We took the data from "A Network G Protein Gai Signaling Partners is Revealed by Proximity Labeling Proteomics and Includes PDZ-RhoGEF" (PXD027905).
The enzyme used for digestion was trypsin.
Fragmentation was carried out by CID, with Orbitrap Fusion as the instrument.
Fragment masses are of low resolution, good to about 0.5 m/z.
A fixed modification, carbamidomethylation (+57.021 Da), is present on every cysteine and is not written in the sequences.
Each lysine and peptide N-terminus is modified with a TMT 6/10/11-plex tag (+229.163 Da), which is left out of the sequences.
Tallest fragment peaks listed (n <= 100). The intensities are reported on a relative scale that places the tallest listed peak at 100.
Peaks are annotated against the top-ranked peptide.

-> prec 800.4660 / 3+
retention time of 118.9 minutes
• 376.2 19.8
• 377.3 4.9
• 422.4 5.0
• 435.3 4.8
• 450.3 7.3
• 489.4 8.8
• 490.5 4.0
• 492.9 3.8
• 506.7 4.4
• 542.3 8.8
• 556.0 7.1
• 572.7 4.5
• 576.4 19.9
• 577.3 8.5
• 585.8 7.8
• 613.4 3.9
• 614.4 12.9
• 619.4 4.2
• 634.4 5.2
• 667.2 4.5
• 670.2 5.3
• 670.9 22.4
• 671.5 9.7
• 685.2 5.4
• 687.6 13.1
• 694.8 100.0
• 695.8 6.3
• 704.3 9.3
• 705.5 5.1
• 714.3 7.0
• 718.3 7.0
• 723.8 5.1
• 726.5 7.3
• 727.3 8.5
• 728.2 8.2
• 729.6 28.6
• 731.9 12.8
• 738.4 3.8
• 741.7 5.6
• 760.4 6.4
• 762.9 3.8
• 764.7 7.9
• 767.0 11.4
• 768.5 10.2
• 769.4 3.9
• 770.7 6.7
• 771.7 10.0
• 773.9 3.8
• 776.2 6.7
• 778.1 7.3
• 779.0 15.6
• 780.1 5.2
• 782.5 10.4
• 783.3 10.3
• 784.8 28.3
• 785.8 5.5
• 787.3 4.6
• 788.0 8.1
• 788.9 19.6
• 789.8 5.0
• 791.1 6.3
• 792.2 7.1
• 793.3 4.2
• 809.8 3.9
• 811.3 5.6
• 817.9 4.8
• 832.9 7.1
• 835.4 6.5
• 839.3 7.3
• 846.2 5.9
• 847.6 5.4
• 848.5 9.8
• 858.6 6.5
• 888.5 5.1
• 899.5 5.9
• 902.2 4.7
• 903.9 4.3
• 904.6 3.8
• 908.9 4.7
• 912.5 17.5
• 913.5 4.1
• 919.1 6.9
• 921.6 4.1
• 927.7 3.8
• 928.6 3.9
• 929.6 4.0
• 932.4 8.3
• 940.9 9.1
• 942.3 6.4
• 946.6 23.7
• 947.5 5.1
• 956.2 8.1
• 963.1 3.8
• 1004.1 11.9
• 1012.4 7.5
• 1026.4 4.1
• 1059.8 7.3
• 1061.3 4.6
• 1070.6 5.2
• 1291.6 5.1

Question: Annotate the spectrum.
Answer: 376.2 y1; 377.3 y1 isotope; 489.4 y2; 490.5 y2 isotope; 542.3 b8++; 576.4 y3; 577.3 y3 isotope; 614.4 b10++; 634.4 b3; 670.9 b11++; 694.8 y11++; 704.3 y4; 705.5 y4 isotope; 727.3 b12++; 784.8 b13++; 848.5 b14++; 899.5 b6; 912.5 b15++; 946.6 y6; 947.5 y6 isotope; 956.2 b16++ or y16-H2O++; 1059.8 y7

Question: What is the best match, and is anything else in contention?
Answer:
1. LQYHAGLASGLLNQQSLK (prob. 0.99)

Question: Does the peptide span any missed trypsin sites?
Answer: No missed cleavages.

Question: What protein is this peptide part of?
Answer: Mediator of RNA polymerase II transcription subunit 27 (MED27, Q6P2C8), residues 117 to 134.